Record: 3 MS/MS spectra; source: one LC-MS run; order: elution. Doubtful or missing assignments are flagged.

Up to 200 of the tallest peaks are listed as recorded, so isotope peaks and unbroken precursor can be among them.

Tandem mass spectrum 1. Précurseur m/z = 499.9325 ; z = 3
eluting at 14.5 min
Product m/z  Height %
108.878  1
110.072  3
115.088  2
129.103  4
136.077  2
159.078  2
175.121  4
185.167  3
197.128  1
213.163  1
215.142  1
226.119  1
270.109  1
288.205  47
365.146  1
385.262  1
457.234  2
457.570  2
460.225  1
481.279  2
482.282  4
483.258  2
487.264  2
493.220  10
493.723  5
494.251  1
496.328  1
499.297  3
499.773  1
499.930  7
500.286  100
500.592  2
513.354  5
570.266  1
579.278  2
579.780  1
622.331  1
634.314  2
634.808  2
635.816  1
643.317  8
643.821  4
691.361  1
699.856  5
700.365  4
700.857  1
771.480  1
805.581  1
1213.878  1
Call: VLYAEDAGKPLRK, carrying a calcium ion in place of two protons (+37.947 Da) at an undetermined site
Reliability: about even, 40%
Close rivals: something unlisted (about even, 60%)
Peak annotations:
129.103	y1-H2O
136.077	immonium Y
185.167	a2
213.163	b2
385.262	y7++
493.220	b9++
493.723	b9++ isotope
494.251	p-NH3+++
496.328	y4-NH3
499.930	p+++
513.354	y4
634.314	y11-H2O++
634.808	y11-NH3++
643.317	y11++
643.821	y11++ isotope
691.361	y12-NH3++
699.856	y12++

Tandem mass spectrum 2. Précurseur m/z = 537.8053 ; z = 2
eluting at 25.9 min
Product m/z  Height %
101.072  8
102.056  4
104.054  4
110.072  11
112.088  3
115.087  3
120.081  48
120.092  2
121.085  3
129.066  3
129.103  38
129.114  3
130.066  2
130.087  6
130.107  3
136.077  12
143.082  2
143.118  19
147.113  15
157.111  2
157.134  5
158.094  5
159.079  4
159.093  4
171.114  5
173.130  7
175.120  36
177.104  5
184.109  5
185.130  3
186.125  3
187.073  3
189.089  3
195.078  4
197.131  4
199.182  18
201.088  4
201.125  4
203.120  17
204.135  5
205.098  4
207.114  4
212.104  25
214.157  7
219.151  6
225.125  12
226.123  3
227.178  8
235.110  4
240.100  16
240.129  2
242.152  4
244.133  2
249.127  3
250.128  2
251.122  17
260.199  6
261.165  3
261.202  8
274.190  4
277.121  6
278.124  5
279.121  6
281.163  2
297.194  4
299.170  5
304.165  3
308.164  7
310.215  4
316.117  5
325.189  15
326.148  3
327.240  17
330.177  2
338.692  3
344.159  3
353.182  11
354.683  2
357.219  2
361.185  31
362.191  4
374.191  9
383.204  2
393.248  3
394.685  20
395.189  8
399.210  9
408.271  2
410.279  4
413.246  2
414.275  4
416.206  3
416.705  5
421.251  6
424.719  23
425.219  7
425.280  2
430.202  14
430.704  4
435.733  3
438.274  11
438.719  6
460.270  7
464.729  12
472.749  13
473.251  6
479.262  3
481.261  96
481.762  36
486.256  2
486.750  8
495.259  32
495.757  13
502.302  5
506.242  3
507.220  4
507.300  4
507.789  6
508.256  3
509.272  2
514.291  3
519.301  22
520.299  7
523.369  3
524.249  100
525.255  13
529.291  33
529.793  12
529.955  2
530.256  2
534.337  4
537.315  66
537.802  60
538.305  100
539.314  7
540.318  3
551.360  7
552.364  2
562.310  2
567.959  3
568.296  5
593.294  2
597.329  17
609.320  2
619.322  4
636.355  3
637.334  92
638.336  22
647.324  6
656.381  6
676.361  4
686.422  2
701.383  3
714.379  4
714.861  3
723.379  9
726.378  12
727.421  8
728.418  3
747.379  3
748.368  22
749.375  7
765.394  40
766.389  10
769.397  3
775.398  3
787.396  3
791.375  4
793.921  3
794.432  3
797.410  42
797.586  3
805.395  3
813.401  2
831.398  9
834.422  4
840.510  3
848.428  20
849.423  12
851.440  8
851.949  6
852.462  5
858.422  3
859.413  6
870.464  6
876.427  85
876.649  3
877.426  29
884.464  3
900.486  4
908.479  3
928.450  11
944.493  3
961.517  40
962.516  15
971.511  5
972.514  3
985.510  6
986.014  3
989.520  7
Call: LLT(-18.01)QLYGER
Reliability: highly likely, 90%
Mods: dehydration on T3; Error: +8.5 ppm
Peak annotations:
101.072	immonium Q
102.056	immonium E
112.088	immonium R-NH3
129.114	immonium R
136.077	immonium Y
157.111	y1-H2O
158.094	y1-NH3
159.079	internal GE-CO
175.120	y1
184.109	internal T(-18.01)Q-CO
187.073	internal GE
197.131	internal LT(-18.01)
199.182	a2
212.104	internal T(-18.01)Q
214.157	internal QL-CO
227.178	b2
242.152	internal QL
304.165	y2
310.215	b3
325.189	internal LT(-18.01)Q
344.159	y3-NH3
361.185	y3
362.191	y3 isotope
374.191	y6-H2O++
383.204	y6++
410.279	a4
416.206	y7-NH3++
421.251	b4-NH3
424.719	y7++
425.219	y7++ isotope
438.274	b4
472.749	y8-NH3++
473.251	y8-NH3++ isotope
481.261	y8++
481.762	y8++ isotope
506.242	y4-H2O
507.220	y4-NH3
524.249	y4
525.255	y4 isotope
529.291	p-NH3++
529.793	p-NH3++ isotope
537.802	p++
551.360	b5
552.364	b5 isotope
619.322	y5-H2O
637.334	y5
638.336	y5 isotope
747.379	y6-H2O
748.368	y6-NH3
749.375	y6-NH3 isotope
765.394	y6
831.398	y7-NH3
848.428	y7
900.486	b8
944.493	y8-NH3
961.517	y8
962.516	y8 isotope

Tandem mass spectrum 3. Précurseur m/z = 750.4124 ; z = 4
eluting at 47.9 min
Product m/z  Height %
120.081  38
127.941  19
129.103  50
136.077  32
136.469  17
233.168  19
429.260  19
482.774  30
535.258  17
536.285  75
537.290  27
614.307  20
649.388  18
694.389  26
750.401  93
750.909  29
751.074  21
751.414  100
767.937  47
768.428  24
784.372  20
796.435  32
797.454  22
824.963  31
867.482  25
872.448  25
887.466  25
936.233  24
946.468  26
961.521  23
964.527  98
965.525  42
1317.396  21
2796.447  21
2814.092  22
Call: KHSPLVLGVGVGEN(+0.98)FLASDIPAFLPYTR
Reliability: about even, 45%
Close rivals: something unlisted (about even, 55%)
Peak annotations:
120.081	immonium F
136.077	immonium Y
482.774	y8++
536.285	y4
537.290	y4 isotope
768.428	b15++
796.435	y6
824.963	b16++
867.482	y7
961.521	b19++
964.527	y8
965.525	y8 isotope

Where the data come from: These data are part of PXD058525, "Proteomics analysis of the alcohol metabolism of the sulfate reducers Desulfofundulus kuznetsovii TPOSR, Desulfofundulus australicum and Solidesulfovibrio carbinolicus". Proteins were digested with trypsin. Fragmentation was carried out by HCD, with Orbitrap Exploris 480 as the instrument.